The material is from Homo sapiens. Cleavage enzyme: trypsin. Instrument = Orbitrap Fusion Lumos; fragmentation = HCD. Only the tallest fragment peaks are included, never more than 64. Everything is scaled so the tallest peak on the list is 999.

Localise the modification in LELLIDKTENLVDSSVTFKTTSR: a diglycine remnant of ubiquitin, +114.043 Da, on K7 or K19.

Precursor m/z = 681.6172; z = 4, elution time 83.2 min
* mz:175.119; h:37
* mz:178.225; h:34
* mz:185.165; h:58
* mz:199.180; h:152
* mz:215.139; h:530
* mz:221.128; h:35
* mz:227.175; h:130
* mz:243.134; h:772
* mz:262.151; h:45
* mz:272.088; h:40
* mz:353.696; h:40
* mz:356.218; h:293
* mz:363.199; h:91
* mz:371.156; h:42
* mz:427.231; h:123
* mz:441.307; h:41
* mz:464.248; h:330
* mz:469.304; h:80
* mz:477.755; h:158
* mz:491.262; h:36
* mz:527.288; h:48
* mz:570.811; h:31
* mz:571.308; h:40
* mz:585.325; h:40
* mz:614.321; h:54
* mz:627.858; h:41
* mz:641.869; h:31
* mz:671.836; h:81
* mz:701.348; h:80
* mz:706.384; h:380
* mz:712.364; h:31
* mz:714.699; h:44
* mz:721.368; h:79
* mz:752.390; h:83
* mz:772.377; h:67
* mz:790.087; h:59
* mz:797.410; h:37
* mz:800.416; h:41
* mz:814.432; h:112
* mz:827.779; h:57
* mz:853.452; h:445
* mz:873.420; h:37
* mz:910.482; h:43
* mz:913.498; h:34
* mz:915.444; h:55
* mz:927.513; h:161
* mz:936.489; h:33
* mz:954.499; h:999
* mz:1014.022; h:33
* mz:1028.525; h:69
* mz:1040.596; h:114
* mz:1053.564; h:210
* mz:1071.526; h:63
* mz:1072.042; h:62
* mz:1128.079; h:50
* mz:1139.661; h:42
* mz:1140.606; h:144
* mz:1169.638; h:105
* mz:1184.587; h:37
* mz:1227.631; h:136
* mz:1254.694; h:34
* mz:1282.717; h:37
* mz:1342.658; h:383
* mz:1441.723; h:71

The position is K19, as in LELLIDKTENLVDSSVTFK[+114.0429]TTSR. For y6 at 853.452, y7 at 954.499 and y11 at 1342.658, K19 gives a match and placement on K7 gives none.

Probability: 0.99
Labelled peaks:
* 175.12 = y1
* 199.18 = int(LL-28)
* 215.14 = a2
* 227.18 = int(LL)
* 243.13 = b2
* 262.15 = y2
* 353.70 = y5(2+)
* 356.22 = b3
* 363.20 = y3
* 427.23 = y6(2+)
* 441.31 = a4
* 464.25 = y4
* 469.30 = b4
* 477.76 = y7(2+)
* 491.26 = int(TFK[+114.0429])
* 527.29 = y8(2+)
* 585.33 = b10(2+)
* 614.32 = y10(2+)
* 641.87 = b11(2+)
* 671.84 = y11(2+)
* 706.38 = y5
* 712.36 = y12-18(2+)
* 714.70 = y18(3+)
* 721.37 = y12(2+)
* 752.39 = y19(3+)
* 790.09 = y20(3+)
* 827.78 = y21(3+)
* 853.45 = y6
* 936.49 = y7-18
* 954.50 = y7
* 1014.02 = y17(2+)
* 1053.56 = y8
* 1071.53 = y18(2+)
* 1128.08 = y19(2+)
* 1140.61 = y9
* 1169.64 = b10
* 1227.63 = y10
* 1282.72 = b11
* 1342.66 = y11
* 1441.72 = y12